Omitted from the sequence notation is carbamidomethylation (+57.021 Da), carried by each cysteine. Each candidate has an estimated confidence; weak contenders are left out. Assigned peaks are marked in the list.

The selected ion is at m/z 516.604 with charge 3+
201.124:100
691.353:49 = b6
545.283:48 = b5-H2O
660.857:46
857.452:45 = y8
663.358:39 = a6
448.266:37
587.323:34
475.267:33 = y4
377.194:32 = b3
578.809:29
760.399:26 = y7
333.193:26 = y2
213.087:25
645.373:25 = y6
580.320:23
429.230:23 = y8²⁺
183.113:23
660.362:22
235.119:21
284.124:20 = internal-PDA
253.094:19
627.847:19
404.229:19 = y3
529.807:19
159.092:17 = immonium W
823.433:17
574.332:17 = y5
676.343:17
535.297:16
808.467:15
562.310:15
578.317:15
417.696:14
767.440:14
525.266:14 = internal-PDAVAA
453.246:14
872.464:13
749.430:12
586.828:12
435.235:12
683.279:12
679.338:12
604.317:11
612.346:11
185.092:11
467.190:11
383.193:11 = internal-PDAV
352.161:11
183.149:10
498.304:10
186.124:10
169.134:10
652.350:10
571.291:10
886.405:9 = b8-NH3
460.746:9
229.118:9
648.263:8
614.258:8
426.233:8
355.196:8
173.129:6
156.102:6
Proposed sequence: RYGVSQPDAVAAWK
Certainty: 0.99
Modifications: none
Calculated monoisotopic mass: 1546.7892 Da
Intensity explained: 36%
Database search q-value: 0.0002
Source protein: Alpha-N-acetylglucosaminidase (Naglu, O88325)
Location: 480-493
Stretches of unproven order: R1-G3, V4-Q6, W13-K14

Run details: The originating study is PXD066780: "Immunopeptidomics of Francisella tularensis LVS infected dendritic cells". Data were acquired on peptides that had not been treated with a protease. Mass spectrometer used: Q Exactive.